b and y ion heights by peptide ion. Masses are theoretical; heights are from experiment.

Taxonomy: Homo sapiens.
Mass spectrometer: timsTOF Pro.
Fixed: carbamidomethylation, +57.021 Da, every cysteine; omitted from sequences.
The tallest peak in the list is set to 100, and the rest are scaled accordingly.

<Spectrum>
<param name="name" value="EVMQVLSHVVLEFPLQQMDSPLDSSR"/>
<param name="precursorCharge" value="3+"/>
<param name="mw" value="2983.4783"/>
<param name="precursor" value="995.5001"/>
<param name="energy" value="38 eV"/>
<mass_to_charge>349.183 464.210 512.268 561.802 568.256 577.294 587.286 618.344 632.285 674.347 682.866 737.354 756.400 761.379 787.402 810.888 861.468 875.409 876.406 924.461 931.951 981.485 989.527 1007.446 1023.529 1055.047 1122.598 1135.505 1156.077 1235.682 1261.145 1263.563 1364.724 1376.647 1473.700 1511.793</mass_to_charge>
<h>60.1 29.1 49.8 52.1 31.9 37.1 27.7 48.8 53.0 52.1 54.0 100.0 66.7 34.3 25.3 45.1 57.3 40.4 18.3 38.5 77.4 21.6 50.7 30.5 29.6 30.1 19.3 36.6 22.1 26.3 28.6 23.5 4.2 27.2 31.9 31.0</h>
<annotation>"y3" "y4" "b9 2+" "b10 2+" "y10 2+" "y5" "b5" "b11 2+" "y11 2+" "y6" "b12 2+" "y13 2+" "b13 2+" "y7" "b7" "y14 2+" "b15 2+" "y15 2+" "y8" "b8" "y16 2+" "y17 2+" "b17 2+" "y9" "b9" "b18 2+" "b10" "y10" "b20 2+" "b11" "b22 2+" "y11" "b12" "y12" "y13" "b13"</annotation>
</Spectrum>

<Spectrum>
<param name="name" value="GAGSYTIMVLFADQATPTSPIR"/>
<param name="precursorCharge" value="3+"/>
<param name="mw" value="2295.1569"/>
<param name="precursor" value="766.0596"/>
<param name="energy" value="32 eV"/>
<mass_to_charge>335.698 386.222 472.288 537.230 573.336 650.314 652.336 670.388 771.436 842.473 880.423 993.507 1140.576 1326.640 1416.748</mass_to_charge>
<h>71.8 100.0 45.9 47.1 54.7 10.6 83.0 59.4 20.0 81.2 12.9 74.1 37.1 52.3 21.8</h>
<annotation>"y6 2+" "y7 2+" "y4" "b6" "y5" "b7" "y12 2+" "y6" "y7" "y8" "b9" "b10" "b11" "b13" "y13"</annotation>
</Spectrum>

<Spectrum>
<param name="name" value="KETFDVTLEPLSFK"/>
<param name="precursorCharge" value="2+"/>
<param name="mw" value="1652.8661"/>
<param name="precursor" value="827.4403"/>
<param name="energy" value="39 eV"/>
<mass_to_charge>258.145 294.181 359.193 591.350 621.288 720.356 720.393 821.404 833.477 934.488 934.524 1033.593 1063.531 1148.620 1295.688 1360.699 1507.768</mass_to_charge>
<h>31.8 93.9 100.0 45.3 51.4 52.1 60.2 41.9 63.5 32.4 38.5 40.6 40.6 53.4 50.0 46.6 61.5</h>
<annotation>"b2" "y2" "b3" "y5" "b5" "b6" "y6" "b7" "y7" "b8" "y8" "y9" "b9" "y10" "y11" "b12" "b13"</annotation>
</Spectrum>

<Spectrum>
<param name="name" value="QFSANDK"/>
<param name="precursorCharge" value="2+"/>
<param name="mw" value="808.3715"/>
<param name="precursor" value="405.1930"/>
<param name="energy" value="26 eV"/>
<mass_to_charge>262.140 376.183 447.220 534.252 663.273 681.320</mass_to_charge>
<h>65.3 44.0 56.4 100.0 26.7 55.1</h>
<annotation>"y2" "y3" "y4" "y5" "b6" "y6"</annotation>
</Spectrum>

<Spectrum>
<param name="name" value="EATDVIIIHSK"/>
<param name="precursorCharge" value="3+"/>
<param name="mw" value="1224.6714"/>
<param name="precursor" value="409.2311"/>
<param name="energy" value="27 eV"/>
<mass_to_charge>234.145 355.732 371.204 417.162 484.288 516.230 597.372 710.456 809.524 924.551</mass_to_charge>
<h>31.8 27.9 64.4 27.3 36.2 20.3 100.0 46.5 6.4 17.8</h>
<annotation>"y2" "y6 2+" "y3" "b4" "y4" "b5" "y5" "y6" "y7" "y8"</annotation>
</Spectrum>

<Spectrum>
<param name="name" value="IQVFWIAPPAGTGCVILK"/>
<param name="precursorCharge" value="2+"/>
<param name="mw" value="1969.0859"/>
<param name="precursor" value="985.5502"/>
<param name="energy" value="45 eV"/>
<mass_to_charge>242.150 341.218 373.281 488.287 674.366 787.450 847.471 858.487 918.508 1015.560 1112.613 1183.650 1296.734</mass_to_charge>
<h>45.9 47.9 47.3 48.6 100.0 17.8 44.5 88.4 27.4 65.8 87.7 89.1 33.6</h>
<annotation>"b2" "b3" "y3" "b4" "b5" "b6" "y8" "b7" "y9" "y10" "y11" "y12" "y13"</annotation>
</Spectrum>

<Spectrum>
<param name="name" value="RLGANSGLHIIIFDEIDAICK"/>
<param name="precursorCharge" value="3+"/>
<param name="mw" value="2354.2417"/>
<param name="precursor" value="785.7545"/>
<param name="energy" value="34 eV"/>
<mass_to_charge>307.143 420.228 453.749 510.291 566.833 606.292 612.302 623.375 656.347 668.844 696.909 719.376 754.423 769.432 818.944 848.418 906.490 932.999 963.445 968.518 1019.574 1025.060 1100.078 1110.514 1132.659 1223.598 1336.682</mass_to_charge>
<h>48.3 24.6 68.9 61.6 39.2 34.9 100.0 77.1 32.8 46.1 4.3 31.5 41.4 45.7 43.1 45.7 20.7 37.9 8.2 46.6 27.6 46.1 49.6 19.8 28.4 27.6 26.7</h>
<annotation>"y2" "y3" "b9 2+" "b10 2+" "b11 2+" "y5" "y10 2+" "b12 2+" "b7" "y11 2+" "b13 2+" "y6" "b14 2+" "b8" "b15 2+" "y7" "b9" "b17 2+" "y8" "b18 2+" "b10" "b19 2+" "y20 2+" "y9" "b11" "y10" "y11"</annotation>
</Spectrum>

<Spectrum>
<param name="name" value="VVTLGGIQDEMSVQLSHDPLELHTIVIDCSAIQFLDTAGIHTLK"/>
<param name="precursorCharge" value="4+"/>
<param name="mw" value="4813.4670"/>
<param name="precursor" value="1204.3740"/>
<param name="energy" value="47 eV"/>
<mass_to_charge>300.192 470.297 498.303 527.319 608.340 668.409 739.446 768.461 840.494 955.521 1051.551 1068.605 1215.673 1250.131 1343.732</mass_to_charge>
<h>53.2 8.9 56.5 40.3 75.8 64.5 53.2 100.0 84.7 40.3 37.9 45.2 31.5 88.7 80.6</h>
<annotation>"b3" "b5" "y4" "b6" "y11 2+" "y6" "y7" "b8" "y8" "y9" "y19 2+" "y10" "y11" "b23 2+" "y12"</annotation>
</Spectrum>